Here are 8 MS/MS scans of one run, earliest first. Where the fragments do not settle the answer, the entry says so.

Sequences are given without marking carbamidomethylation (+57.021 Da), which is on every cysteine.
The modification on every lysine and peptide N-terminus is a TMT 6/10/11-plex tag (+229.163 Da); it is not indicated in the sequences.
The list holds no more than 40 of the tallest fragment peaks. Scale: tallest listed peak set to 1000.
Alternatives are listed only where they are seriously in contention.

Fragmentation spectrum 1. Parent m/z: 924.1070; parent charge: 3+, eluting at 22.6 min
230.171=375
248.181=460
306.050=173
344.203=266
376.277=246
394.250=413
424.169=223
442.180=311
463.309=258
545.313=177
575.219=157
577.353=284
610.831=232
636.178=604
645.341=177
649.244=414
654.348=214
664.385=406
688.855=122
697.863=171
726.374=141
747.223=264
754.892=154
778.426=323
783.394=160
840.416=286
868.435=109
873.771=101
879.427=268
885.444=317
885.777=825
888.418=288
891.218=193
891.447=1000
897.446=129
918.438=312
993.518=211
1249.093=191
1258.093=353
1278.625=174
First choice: KMS[+79.9663]GGSTMSSGGGNTNNSNSK
Certainty: 60%
Not ruled out: KMSGGS[+79.9663]TMSSGGGNTNNSNSK (prob. 20%); KMSGGST[+79.9663]MSSGGGNTNNSNSK (prob. 15%)
Fragment annotation, taking the likeliest candidate:
m/z 891.447: precursor-H3PO4+++
m/z 394.250: b3-H3PO4++
m/z 664.385: y4+
m/z 230.171: intact tag
m/z 778.426: y5+
m/z 918.438: precursor-NH3+++
m/z 840.416: b14-H3PO4++
m/z 577.353: y3+
m/z 463.309: y2+
m/z 376.277: y1+
m/z 610.831: b8-H3PO4++
m/z 654.348: b9-H3PO4++
m/z 993.518: y7+
m/z 545.313: b7-H3PO4++
m/z 1278.625: y11+
m/z 697.863: b10-H3PO4++
m/z 783.394: b13-H3PO4++
m/z 754.892: b12-H3PO4++
m/z 726.374: b11-H3PO4++
m/z 868.435: b3-NH3+

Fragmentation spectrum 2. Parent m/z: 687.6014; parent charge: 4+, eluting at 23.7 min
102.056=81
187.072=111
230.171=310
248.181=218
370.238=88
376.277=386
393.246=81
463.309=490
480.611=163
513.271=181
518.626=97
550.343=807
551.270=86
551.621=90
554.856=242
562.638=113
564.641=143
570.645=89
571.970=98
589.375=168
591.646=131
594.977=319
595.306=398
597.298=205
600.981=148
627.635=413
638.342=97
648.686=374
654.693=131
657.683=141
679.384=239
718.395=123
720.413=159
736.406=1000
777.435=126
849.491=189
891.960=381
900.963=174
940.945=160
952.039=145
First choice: LHKRDS[+79.9663]FDNCSLGESSK
Certainty: 99%
Fragment annotation:
m/z 736.406: y5+
m/z 550.343: y3+
m/z 463.309: y2+
m/z 376.277: y1+
m/z 230.171: intact tag
m/z 554.856: b5++
m/z 679.384: y4+
m/z 849.491: y6+
m/z 513.271: b8+++
m/z 900.963: b11-H3PO4++
m/z 940.945: b11-H2O++
m/z 720.413: b8-H3PO4++
m/z 777.435: b9-H3PO4++
m/z 718.395: y5-H2O+
m/z 187.072: internal GE
m/z 370.238: b5+++
m/z 102.056: imm E

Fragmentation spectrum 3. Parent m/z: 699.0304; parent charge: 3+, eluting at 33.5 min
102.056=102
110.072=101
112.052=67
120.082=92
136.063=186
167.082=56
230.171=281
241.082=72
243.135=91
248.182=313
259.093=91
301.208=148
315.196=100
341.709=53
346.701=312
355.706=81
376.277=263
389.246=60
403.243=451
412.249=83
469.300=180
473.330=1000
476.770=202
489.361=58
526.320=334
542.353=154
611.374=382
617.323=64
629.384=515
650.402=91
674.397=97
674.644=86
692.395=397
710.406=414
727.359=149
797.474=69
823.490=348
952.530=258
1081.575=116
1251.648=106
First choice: APAGPSLEETSVSS[+79.9663]PK
Certainty: 98%
Fragment annotation:
m/z 473.330: y2+
m/z 629.384: y4-H3PO4+
m/z 710.406: b6+
m/z 692.395: b6-H2O+
m/z 823.490: b7+
m/z 526.320: b4+
m/z 230.171: intact tag
m/z 376.277: y1+
m/z 952.530: b8+
m/z 469.300: b3+
m/z 542.353: y3-H3PO4+
m/z 727.359: y4+
m/z 301.208: b1+
m/z 1081.575: b9+
m/z 1251.648: b11-H2O+
m/z 102.056: imm E
m/z 315.196: y4-H3PO4++
m/z 259.093: internal EE
m/z 243.135: internal LE
m/z 241.082: internal EE-H2O

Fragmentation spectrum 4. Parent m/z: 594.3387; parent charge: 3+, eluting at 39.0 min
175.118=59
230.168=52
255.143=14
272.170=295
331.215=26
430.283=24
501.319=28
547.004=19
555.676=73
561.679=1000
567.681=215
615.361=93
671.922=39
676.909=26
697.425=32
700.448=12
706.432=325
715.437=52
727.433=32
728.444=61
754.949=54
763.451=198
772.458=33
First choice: TVANLLSGKS[+79.9663]PR
Certainty: 98%
Fragment annotation:
m/z 561.679: precursor-H3PO4+++
m/z 706.432: b10-H3PO4++
m/z 272.170: y2+
m/z 615.361: b4+
m/z 728.444: b5+
m/z 175.118: y1+
m/z 230.168: intact tag
m/z 671.922: b9++
m/z 501.319: b3+
m/z 676.909: y11-H3PO4++
m/z 331.215: b1+
m/z 430.283: b2+
m/z 255.143: y2-NH3+
m/z 700.448: a5+

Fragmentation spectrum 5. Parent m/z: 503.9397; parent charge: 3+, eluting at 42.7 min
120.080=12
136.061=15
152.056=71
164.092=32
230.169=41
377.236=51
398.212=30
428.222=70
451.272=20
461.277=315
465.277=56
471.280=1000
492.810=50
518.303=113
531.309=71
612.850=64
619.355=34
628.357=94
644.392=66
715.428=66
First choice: FPGLALRPS[+79.9663]SR
Certainty: 50%
Not ruled out: FPGLALRPSS[+79.9663]R (prob. 45%)
Fragment annotation, taking the likeliest candidate:
m/z 471.280: precursor-H3PO4+++
m/z 518.303: y10-H3PO4++
m/z 531.309: b3+
m/z 428.222: y4-H3PO4+
m/z 644.392: b4+
m/z 715.428: b5+
m/z 377.236: b1+
m/z 492.810: b7++
m/z 230.169: intact tag
m/z 120.080: imm F

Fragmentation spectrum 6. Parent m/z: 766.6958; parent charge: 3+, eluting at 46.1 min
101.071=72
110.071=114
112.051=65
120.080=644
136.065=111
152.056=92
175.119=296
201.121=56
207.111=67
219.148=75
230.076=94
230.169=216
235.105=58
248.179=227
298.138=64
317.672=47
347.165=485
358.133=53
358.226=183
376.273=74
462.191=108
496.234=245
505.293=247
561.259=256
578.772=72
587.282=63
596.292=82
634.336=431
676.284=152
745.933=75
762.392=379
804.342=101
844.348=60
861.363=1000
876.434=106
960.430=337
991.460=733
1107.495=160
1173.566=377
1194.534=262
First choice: QFEQNDLSFVGQDVDGDR
Certainty: 99%
Fragment annotation:
m/z 861.363: y8+
m/z 991.460: b6+
m/z 120.080: imm F
m/z 347.165: y3+
m/z 634.336: b3+
m/z 762.392: b4+
m/z 1173.566: b8-H2O+
m/z 960.430: y9+
m/z 175.119: y1+
m/z 1194.534: y11+
m/z 561.259: y5+
m/z 505.293: b2+
m/z 230.169: intact tag
m/z 358.226: b1+
m/z 1107.495: y10+
m/z 676.284: y6+
m/z 462.191: y4+
m/z 876.434: b5+
m/z 804.342: y7+
m/z 230.076: internal ND
m/z 101.071: imm Q
m/z 207.111: internal SF-CO
m/z 235.105: internal SF
m/z 201.121: internal LS
m/z 358.133: internal QND

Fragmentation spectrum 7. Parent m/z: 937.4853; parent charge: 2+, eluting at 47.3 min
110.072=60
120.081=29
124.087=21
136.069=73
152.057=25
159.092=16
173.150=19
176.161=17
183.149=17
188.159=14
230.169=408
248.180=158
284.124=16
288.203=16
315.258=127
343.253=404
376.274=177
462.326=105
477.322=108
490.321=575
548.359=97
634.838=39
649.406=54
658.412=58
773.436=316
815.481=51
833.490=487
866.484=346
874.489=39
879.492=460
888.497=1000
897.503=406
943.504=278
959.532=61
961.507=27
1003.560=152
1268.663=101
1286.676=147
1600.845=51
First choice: LFPADTS[+79.9663]PSTATK
Certainty: 95%
Fragment annotation:
m/z 888.497: precursor-H3PO4++
m/z 490.321: b2+
m/z 833.490: y6+
m/z 230.169: intact tag
m/z 343.253: b1+
m/z 773.436: b5+
m/z 943.504: b7-H3PO4+
m/z 376.274: y1+
m/z 1003.560: y8-H3PO4+
m/z 1286.676: y11-H3PO4+
m/z 315.258: a1+
m/z 477.322: y2+
m/z 462.326: a2+
m/z 548.359: y3+
m/z 658.412: b4+
m/z 649.406: y4+
m/z 815.481: y6-H2O+
m/z 874.489: b6+
m/z 120.081: imm F
m/z 284.124: internal PAD

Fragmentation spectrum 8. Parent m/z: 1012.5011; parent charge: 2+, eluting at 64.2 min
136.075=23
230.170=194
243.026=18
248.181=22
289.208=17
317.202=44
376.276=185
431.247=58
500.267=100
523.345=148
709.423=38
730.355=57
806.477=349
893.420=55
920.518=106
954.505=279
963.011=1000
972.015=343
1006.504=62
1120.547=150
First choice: SNS[+79.9663]TEYLNPWFK
Certainty: 90%
Not ruled out: SNST[+79.9663]EYLNPWFK (prob. 5%)
Fragment annotation, taking the likeliest candidate:
m/z 806.477: y4+
m/z 230.170: intact tag
m/z 376.276: y1+
m/z 1120.547: b8-H3PO4+
m/z 523.345: y2+
m/z 920.518: y5+
m/z 500.267: b3-H3PO4+
m/z 1006.504: b7-H3PO4+
m/z 431.247: b2+
m/z 730.355: b5-H3PO4+
m/z 893.420: b6-H3PO4+
m/z 317.202: b1+
m/z 709.423: y3+
m/z 136.075: imm Y
m/z 289.208: a1+

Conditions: The sample originates from Homo sapiens. The study compares two structurally related multi-kinase inhibitors, foretinib and cabozantinib, in lung cancer cells to explain their different anticancer activity. This dataset holds IMAC phosphoproteomics of H1155 cells treated with either drug or DMSO in duplicate, with all six samples combined in one TMT 6-plex pool and split into fractions. Sample conditions: strain: NCI-H1155; material: cells; health: lung cancer cell line; dose: 1 µM; time: 3 h; extract: IMAC phosphopeptide enrichment; tmt channels: DMSO vehicle, foretinib, cabozantinib (duplicates each). Cleaved with trypsin. The measurements were made on Q Exactive.